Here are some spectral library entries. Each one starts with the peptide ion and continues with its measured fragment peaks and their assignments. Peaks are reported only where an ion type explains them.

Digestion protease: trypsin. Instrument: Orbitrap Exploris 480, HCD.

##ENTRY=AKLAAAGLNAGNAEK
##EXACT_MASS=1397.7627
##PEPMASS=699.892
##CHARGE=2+
- 129.103 (100) (y1-H2O),
- 147.114 (10) (y1),
- 183.115 (5) (b2-NH3),
- 185.130 (8) (int. LA),
- 200.141 (59) (b2),
- 228.137 (5) (int. LN),
- 256.166 (7) (int. LAA),
- 276.160 (5) (y2),
- 295.215 (24) (b3-H2O),
- 296.203 (6) (b3-NH3),
- 313.226 (36) (b3),
- 327.205 (8) (int. LAAA),
- 356.271 (5) (a4),
- 384.264 (28) (b4),
- 427.309 (6) (a5),
- 455.302 (20) (b5),
- 461.242 (6) (y4),
- 518.259 (17) (y5),
- 526.338 (16) (b6),
- 589.298 (19) (y6),
- 664.374 (14) (y14++),
- 691.379 (8) (p-NH3++),
- 696.451 (7) (b8),
- 703.343 (29) (y7),
- 816.425 (14) (y8),
- 873.448 (76) (y9),
- 944.486 (76) (y10),
- 1015.524 (73) (y11),
- 1086.561 (90) (y12),
- 1199.646 (60) (y13)
$$$$
Certainty: 99%

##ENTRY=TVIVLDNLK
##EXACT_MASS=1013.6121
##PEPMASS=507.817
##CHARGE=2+
- 129.103 (4) (y1-H2O),
- 147.114 (3) (y1),
- 173.129 (100) (a2),
- 185.166 (16) (int. VI-CO),
- 201.125 (43) (b2),
- 213.161 (11) (int. VI),
- 230.078 (2) (int. DN),
- 260.198 (3) (y2),
- 314.209 (7) (b3),
- 343.162 (7) (int. LDN),
- 357.214 (4) (y3-NH3),
- 374.242 (8) (y3),
- 442.232 (4) (int. VLDN),
- 456.247 (3) (int. LDNL),
- 472.242 (2) (y4-NH3),
- 489.269 (12) (y4),
- 585.331 (3) (y5-NH3),
- 602.354 (44) (y5),
- 701.423 (42) (y6),
- 814.508 (70) (y7)
$$$$
Certainty: 99%